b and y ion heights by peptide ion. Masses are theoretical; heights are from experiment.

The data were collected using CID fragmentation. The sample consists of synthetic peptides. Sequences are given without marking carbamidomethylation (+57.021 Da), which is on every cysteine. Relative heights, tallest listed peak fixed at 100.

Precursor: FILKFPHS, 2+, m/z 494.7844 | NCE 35
243.11 15 y2
244.12 2 y4++
261.16 40 b2
340.16 10 y3
364.71 17 y6++
374.24 9 b3
421.25 9 y7++
442.26 100 b7++
487.23 14 y4
502.34 3 b4
615.32 23 y5
649.41 5 b5
728.41 93 y6
746.46 5 b6
841.49 2 y7
883.52 5 b7

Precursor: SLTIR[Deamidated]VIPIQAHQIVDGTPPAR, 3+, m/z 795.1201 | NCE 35
302.17 5 b3
415.26 5 b4
440.26 11 y4
441.28 2 b8++
541.31 1 y5
572.34 4 b5
595.82 3 y11++
598.33 16 y6
631.34 2 y12++
665.90 1 b12++
671.41 7 b6
695.37 21 y13++
713.36 7 y7
729.92 3 b13++
751.91 2 y14++
784.49 12 b7
786.47 9 b14++
800.43 13 y15++
812.43 7 y8
836.00 2 b15++
856.98 88 y16++
893.51 2 b16++
906.51 100 y17++
925.51 5 y9
972.55 1 b18++
985.05 74 y18++
994.63 1 b9
1041.59 3 y19++
1053.57 3 y10
1092.12 6 y20++
1190.63 3 y11
1261.66 2 y12

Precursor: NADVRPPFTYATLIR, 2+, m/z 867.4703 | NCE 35
556.28 4 b5
589.83 4 y10++
667.88 2 y11++
717.42 100 y12++
774.93 2 y13++
1178.66 16 y10
1559.82 2 b14

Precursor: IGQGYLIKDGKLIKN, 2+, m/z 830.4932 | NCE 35
261.16 5 y2
299.17 2 b3
356.19 1 b4
374.24 2 y3
487.32 3 y4
519.26 4 b5
587.33 7 b11++
615.42 9 y5
632.34 7 b6
643.88 12 b12++
652.90 1 y11++
672.44 22 y6
681.41 4 y12++
700.42 31 b13++
745.42 10 b7
764.47 100 b14++
773.95 16 y14++
787.47 11 y7
873.52 4 b8
915.56 18 y8
988.55 24 b9
1028.65 12 y9
1045.57 3 b10
1141.73 10 y10
1173.66 10 b11
1286.75 11 b12
1304.79 2 y11
1361.82 3 y12
1399.83 29 b13

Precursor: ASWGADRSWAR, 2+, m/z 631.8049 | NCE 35
246.16 7 y2
338.19 100 y5++
345.16 1 b3
372.67 2 b7++
395.70 2 y6++
402.18 4 b4
431.22 3 y7++
432.24 8 y3
459.73 9 y8++
473.21 5 b5
509.23 3 b9++
519.27 33 y4
544.75 36 b10++
552.77 22 y9++
588.24 14 b6
596.29 8 y10++
675.37 31 y5
744.34 12 b7
790.40 2 y6
831.37 6 b8
918.45 2 y8
1017.45 18 b9
1088.49 47 b10

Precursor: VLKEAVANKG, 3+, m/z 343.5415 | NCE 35
171.13 2 b3++
195.11 11 y4++
204.13 2 y2
213.16 12 b2
235.65 2 b4++
244.65 11 y5++
271.17 6 b5++
318.18 15 y3
320.71 24 b6++
356.22 4 b7++
389.21 94 y4
408.73 96 y8++
413.25 2 b8++
465.27 100 y9++
470.30 4 b4
477.29 13 b9++
488.28 6 y5
541.33 18 b5
640.40 4 b6
688.36 3 y7

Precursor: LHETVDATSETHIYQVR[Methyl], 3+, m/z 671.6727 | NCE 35
251.15 18 b2
380.19 7 b3
415.24 3 y6++
416.26 2 y3
465.76 5 y7++
481.24 2 b4
573.80 3 y9++
579.32 10 y4
580.31 6 b5
624.32 2 y10++
659.84 45 y11++
661.30 4 b12++
692.41 7 y5
695.34 3 b6
717.35 16 y12++
766.37 1 b7
766.89 9 y13++
799.38 1 b14++
817.41 33 y14++
829.47 4 y6
863.41 2 b15++
867.42 1 b8
881.93 100 y15++
912.94 2 b16++
930.52 3 y7
1083.50 2 b10
1146.59 2 y9
1184.54 1 b11

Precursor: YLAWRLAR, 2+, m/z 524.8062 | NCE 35
175.12 36 y1
246.16 5 y2
258.17 4 y4++
277.15 32 b2
348.19 7 b3
351.21 9 y5++
359.24 18 y3
386.73 19 y6++
402.23 2 b6++
437.75 3 b7++
443.27 18 y7++
515.34 100 y4
534.27 1 b4
690.37 12 b5
701.42 9 y5
772.46 16 y6
803.46 9 b6
874.49 54 b7

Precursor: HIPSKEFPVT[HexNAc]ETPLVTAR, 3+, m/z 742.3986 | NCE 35
223.64 5 y4++
251.15 11 b2
518.28 1 b9++
656.41 13 y6
670.35 1 b10++
692.37 1 b6
757.46 5 y7
785.39 2 b12++
839.44 3 b7
886.50 82 y8
988.02 100 y16++
990.52 1 b16++
1035.56 4 b9
1044.56 4 y17++

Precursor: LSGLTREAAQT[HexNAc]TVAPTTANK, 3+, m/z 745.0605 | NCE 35
514.28 1 b10++
631.34 8 y6
702.38 13 y7
703.36 4 y12++
716.87 1 b12++
801.45 8 y8
902.49 2 y9
1017.03 100 y18++